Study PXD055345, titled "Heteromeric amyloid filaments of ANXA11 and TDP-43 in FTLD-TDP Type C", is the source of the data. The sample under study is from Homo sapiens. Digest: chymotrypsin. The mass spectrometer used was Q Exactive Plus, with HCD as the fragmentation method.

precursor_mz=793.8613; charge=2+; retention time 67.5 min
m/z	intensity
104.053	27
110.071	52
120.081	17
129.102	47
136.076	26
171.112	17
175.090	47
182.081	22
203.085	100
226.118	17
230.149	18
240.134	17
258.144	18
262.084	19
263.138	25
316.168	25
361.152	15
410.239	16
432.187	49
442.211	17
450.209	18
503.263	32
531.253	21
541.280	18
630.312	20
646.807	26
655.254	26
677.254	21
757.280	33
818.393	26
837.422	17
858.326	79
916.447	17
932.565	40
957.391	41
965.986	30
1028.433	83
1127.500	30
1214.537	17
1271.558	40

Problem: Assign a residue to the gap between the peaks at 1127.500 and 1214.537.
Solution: That is a gap of 87.037, so it matches serine (S) (residue mass 87.032).

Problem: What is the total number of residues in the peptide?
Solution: 15 residues.

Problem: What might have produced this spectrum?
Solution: MALGSVAVTKDDGC(+57.02)Y
Assignment confidence: confident

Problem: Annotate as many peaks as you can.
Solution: imm(M) 104.053 | imm(Y) 136.076 | internal-LG 171.112 | a2 175.090 | y1 182.081 | b2 203.085 | internal-TK 230.149 | internal-LGS-H2O 240.134 | internal-LGS 258.144 | b3 316.168 | b5-H2O 442.211 | b6-H2O 541.280 | y6 757.280 | y7 858.326 | y8 957.391 | y9 1028.433 | y10 1127.500 | y11 1214.537 | y12 1271.558

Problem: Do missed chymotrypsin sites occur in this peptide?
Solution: 1 left uncut: after L3.

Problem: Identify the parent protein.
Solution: Transgelin-3 (TAGLN3, Q9UI15), residues 130 to 144.